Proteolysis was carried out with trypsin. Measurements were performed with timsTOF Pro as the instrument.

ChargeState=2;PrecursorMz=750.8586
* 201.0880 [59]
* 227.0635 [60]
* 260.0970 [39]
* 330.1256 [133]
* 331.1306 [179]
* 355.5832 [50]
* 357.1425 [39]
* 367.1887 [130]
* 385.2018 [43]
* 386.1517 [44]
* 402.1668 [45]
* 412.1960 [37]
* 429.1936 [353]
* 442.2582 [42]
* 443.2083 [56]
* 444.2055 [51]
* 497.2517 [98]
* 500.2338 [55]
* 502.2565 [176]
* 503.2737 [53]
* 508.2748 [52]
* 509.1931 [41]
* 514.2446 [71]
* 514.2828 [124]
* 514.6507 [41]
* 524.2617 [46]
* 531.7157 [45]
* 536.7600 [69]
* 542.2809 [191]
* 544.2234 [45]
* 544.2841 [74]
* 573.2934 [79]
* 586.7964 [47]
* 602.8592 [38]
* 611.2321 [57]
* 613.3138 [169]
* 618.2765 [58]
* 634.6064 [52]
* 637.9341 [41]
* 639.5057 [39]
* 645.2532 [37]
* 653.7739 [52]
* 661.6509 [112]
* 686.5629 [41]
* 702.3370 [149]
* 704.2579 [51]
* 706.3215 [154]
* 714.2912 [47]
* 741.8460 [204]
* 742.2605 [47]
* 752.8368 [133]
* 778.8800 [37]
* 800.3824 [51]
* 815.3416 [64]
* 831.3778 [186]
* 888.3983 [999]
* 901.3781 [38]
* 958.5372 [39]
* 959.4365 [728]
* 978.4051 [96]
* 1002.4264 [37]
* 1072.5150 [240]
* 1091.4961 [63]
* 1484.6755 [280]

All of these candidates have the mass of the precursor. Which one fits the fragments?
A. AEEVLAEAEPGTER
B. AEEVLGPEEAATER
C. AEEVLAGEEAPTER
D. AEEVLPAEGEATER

C, which is AEEVLAGEEAPTER. b and y ions that find a matching peak: 9 for A, 7 for B, 13 for C and 7 for D.

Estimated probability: 0.99
Assignments: 502.26 y4; 573.29 y5 +A; 702.34 y6 +E; 831.38 y7 +E; 888.40 y8 +G; 959.44 y9 +A; 1072.52 y10 +L; 536.76 y10^2; 201.09 b2 +AE; 330.13 b3 +E; 429.19 b4 +V; 542.28 b5 +L; 613.31 b6 +A; 524.26 b5-18; 514.28 a5; 741.85 parent-18^2